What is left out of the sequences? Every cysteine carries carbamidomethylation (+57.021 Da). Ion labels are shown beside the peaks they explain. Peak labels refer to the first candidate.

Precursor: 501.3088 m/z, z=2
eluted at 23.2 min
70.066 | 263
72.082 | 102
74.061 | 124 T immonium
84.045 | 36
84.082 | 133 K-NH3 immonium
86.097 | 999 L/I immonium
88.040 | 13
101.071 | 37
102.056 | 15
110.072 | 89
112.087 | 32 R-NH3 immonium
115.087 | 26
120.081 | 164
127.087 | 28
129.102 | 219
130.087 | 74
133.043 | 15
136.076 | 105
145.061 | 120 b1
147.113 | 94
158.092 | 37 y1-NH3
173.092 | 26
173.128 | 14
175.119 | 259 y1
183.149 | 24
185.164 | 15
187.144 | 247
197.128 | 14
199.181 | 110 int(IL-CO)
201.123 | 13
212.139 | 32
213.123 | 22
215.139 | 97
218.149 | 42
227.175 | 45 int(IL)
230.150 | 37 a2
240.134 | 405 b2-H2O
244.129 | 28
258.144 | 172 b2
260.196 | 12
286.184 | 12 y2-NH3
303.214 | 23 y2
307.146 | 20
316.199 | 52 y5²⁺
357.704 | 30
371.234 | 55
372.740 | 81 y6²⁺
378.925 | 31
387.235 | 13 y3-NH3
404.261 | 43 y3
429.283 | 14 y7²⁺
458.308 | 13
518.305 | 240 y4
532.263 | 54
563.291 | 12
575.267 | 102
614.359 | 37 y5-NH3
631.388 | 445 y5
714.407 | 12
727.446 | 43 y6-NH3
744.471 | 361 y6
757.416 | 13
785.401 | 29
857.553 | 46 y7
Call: (carb)-TILLNTKR
Est. probability: 0.99
Precursor mass error: +0.1 ppm | Matched intensity: 63% | Protein: Ras GTPase-activating-like protein IQGAP1 (IQGAP1, P46940) | Residues: 1383-1390 | Taxon: Homo sapiens | Observed mass: 1000.603 Da

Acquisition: Source species: Homo sapiens. Experimental condition: material: lung tissue; clinical group: lung squamous cell carcinoma tumor; method: label-free LC-MS/MS, Q Exactive, basic reversed-phase fractionation; fraction: bRPLC fraction 08. Peptides were produced with trypsin as the protease. Precursors were fragmented using HCD.